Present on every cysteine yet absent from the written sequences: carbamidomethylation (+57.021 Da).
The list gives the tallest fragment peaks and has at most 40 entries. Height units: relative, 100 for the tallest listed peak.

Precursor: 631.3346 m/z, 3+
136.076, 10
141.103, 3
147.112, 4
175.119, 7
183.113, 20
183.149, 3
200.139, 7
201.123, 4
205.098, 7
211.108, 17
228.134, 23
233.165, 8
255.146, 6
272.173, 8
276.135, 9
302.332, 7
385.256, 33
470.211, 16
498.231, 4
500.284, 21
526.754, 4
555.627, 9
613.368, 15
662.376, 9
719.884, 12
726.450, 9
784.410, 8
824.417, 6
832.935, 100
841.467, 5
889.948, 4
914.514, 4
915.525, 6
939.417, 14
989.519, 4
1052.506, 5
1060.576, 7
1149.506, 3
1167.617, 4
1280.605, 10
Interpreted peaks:
y1 +R: 175.119
y2 +P: 272.173
y3 +L: 385.256
y4 +D: 500.284
y5 +L: 613.368
y6 +L: 726.450
y7 +D: 841.467
y12^2: 662.376
y13^2 +D: 719.884
y14^2 +E: 784.410
y15^2 +P: 832.935
y15^3: 555.627
y16^2 +N: 889.948
b2 +LN: 228.134
y2-17: 255.146
y15-17^2: 824.417
b2-17: 211.108
b11-17: 1149.506
a2: 200.139
PEDR internal: 498.231
First choice: LNPEDRPSAADLLDLPR
Confidence: 99%
PTMs: none
Molecular formula: C81H134N24O28
Monoisotopic mass: 1890.9799 Da
Precursor error: +1.1 ppm
Backbone bonds with an ion: 12 of 16
Protein: non-specific serine/threonine protein kinase (QR46_2932, A0A132NSJ9)
Residues: 258-274
Organism: Giardia duodenalis
Precursor neutral mass: 1890.982 Da
Order not shown by the fragments: R6-A10

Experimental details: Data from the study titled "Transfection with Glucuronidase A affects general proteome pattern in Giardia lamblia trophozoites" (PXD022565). Origin (species): Giardia duodenalis assemblage B. Sample details: strain: WBC6; material: trophozoites; genotype: wild type (untransfected); medium: modified TYI-S-33. Proteins were cut into peptides with trypsin. Fragmentation by HCD; spectra measured on Q Exactive HF.